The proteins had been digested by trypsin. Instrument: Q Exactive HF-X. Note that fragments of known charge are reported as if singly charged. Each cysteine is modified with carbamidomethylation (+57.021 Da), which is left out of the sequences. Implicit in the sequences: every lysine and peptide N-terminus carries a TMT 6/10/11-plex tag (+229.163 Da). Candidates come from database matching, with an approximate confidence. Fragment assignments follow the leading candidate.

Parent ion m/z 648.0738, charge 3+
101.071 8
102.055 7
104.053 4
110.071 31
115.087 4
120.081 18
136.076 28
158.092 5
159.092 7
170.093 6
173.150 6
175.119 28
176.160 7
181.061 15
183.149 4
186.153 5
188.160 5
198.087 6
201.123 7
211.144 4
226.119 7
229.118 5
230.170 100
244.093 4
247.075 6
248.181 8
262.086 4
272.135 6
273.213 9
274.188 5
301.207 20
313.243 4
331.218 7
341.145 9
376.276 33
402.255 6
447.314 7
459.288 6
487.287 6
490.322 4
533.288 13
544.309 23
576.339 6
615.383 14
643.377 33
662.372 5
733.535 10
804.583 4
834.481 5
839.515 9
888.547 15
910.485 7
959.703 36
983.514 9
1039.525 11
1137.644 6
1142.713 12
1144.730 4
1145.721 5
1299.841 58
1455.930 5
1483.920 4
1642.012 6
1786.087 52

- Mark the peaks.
  101.071: immonium Q, 159.092: immonium W, 230.170: tag ion, 273.213: a1, 301.207: b1, 341.145: int(PQD), 376.276: y1, 459.288: a2, 487.287: b2, 544.309: b3, 615.383: a4, 643.377: b4, 733.535: y2, 959.703: y4, 983.514: b7, 1299.841: y7, 1455.930: y9, 1642.012: y10

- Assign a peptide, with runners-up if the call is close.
  AWGVPQDLIKK (very high, 99%)

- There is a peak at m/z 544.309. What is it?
  The ion b3 gives the peak at m/z 544.309; it corresponds to the first 3 residues (AWG), charge 1+.